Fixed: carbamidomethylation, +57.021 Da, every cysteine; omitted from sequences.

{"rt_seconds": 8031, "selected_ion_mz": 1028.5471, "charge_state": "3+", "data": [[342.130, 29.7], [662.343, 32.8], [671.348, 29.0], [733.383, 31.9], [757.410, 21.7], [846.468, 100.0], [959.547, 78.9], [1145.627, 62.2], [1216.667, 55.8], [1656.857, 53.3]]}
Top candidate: EKLESGIPLGAFGQPEDVAWIIASLASER (confidence 0.90)
PTMs: none
Calculated mass: 3082.5975 Da
Observed mass: 3082.619 Da
Stretches of unproven order: E1-I7, P8-Q14, P15-V18, S24-R29
Fragment annotation: 342.13 = int. PED, 662.34 = y6+, 733.38 = y7+, 757.41 = b7+, 846.47 = y8+, 959.55 = y9+, 1145.63 = y10+, 1216.67 = y11+, 1656.86 = y15+

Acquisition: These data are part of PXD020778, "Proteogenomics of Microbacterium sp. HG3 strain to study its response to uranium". The sample analysed here came from Microbacterium sp. Sample conditions: strain: HG3. Digestion protease: trypsin. Instrument | Q Exactive HF.